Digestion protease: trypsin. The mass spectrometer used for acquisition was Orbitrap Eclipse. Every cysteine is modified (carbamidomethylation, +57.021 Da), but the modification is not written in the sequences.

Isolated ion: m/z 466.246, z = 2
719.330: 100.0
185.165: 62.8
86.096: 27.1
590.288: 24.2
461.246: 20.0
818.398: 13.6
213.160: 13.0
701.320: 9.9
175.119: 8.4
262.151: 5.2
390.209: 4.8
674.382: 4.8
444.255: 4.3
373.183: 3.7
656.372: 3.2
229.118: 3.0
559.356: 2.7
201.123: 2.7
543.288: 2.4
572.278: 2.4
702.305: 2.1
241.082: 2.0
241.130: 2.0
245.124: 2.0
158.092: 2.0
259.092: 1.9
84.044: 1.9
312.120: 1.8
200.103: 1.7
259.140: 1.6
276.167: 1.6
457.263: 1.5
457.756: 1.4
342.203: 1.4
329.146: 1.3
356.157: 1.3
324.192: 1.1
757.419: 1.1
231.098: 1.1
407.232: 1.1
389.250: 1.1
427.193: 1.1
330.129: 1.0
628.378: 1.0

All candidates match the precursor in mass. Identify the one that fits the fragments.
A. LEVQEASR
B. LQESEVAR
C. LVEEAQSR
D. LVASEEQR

C; LVEEAQSR. Matched ions (b and y): 5 for A, 2 for B, 9 for C and 4 for D.

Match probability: 99%
Assignments:
84.044: Imm-E-H2O
86.096: Imm-L/I
158.092: y1-NH3
175.119: y1
185.165: a2
200.103: int. AQ
201.123: int. VE-CO
213.160: b2
229.118: int. VE
231.098: int. EE-CO
241.082: int. EE-H2O
245.124: y2-NH3
259.092: int. EE
262.151: y2
312.120: int. EEA-H2O
324.192: b3-H2O
329.146: int. EAQ
330.129: int. EEA
342.203: b3
373.183: y3-NH3
390.209: y3
461.246: y4
572.278: y5-H2O
590.288: y5
701.320: y6-H2O
702.305: y6-NH3
719.330: y6
818.398: y7
Probable second peptide in the scan: TRDAVITR (2+), giving y2 276.167, y3 389.250, b5 543.288, y5 559.356, b6 656.372, y6 674.382, b7 757.419